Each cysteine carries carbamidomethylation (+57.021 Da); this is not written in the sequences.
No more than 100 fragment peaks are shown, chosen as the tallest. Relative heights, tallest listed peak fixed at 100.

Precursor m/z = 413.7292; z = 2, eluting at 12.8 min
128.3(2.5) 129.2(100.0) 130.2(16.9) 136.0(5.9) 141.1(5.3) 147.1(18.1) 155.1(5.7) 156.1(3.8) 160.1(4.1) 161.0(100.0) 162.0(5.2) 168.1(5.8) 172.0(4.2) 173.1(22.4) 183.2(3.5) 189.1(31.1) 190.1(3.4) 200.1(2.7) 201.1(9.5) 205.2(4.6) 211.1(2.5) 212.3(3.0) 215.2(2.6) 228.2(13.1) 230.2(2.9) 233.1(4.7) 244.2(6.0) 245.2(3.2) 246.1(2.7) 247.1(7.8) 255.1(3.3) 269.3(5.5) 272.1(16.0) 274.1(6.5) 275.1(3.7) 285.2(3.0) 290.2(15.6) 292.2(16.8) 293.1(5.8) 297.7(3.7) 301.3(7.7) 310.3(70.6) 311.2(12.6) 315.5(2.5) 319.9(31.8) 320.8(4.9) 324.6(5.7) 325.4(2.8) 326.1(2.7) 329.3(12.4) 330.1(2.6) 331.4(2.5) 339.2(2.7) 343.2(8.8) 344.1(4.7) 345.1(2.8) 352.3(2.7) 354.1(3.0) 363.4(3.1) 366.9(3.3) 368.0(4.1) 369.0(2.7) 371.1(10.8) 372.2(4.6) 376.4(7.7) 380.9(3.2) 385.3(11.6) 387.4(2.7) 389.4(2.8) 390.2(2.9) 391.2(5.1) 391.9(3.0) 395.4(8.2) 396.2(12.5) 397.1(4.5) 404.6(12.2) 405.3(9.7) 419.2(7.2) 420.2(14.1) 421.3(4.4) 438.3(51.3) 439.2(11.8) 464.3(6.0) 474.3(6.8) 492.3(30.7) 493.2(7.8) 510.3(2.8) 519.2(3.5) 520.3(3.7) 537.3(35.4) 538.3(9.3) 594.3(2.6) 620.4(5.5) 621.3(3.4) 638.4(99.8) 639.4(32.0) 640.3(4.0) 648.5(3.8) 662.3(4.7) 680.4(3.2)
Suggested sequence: GMTVKYK (confidence 99%)
Modified residues: none
Chemical formula: C37H63N9O10S
Intensity explained: 63%
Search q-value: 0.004
Specificity: one end was not made by the enzyme
Stretches of unproven order: none
Matched peaks: [(129.2, "y1-H2O"), (136.0, "imm(Y)"), (147.1, "y1"), (161.0, "a2"), (189.1, "b2"), (272.1, "b3-H2O"), (290.2, "b3"), (292.2, "y2-H2O"), (310.3, "y2"), (319.9, "y5++"), (371.1, "b4-H2O"), (385.3, "y6++"), (404.6, "p-H2O++"), (420.2, "y3-H2O"), (438.3, "y3"), (439.2, "y3 isotope"), (520.3, "y4-NH3"), (537.3, "y4"), (538.3, "y4 isotope"), (620.4, "y5-H2O"), (638.4, "y5"), (639.4, "y5 isotope"), (662.3, "b6-H2O"), (680.4, "b6")]

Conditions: The biological material was derived from Sus scrofa domesticus. Extracellular vesicles isolated by differential ultracentrifugation and 0.22 µm filtration; lysed in 8 M urea, trypsin digested; nano-LC C18 75 min gradient on UltiMate 3000 coupled to Orbitrap Fusion Lumos, positive mode, data-dependent acquisition. Sample details: strain: Duroc; material: seminal plasma extracellular vesicles; method: nano-LC C18, Orbitrap Fusion Lumos, positive mode, data-dependent acquisition. The proteins were cleaved with trypsin. How were the ions fragmented? By HCD. Fragment masses are of low resolution, good to about 0.5 m/z.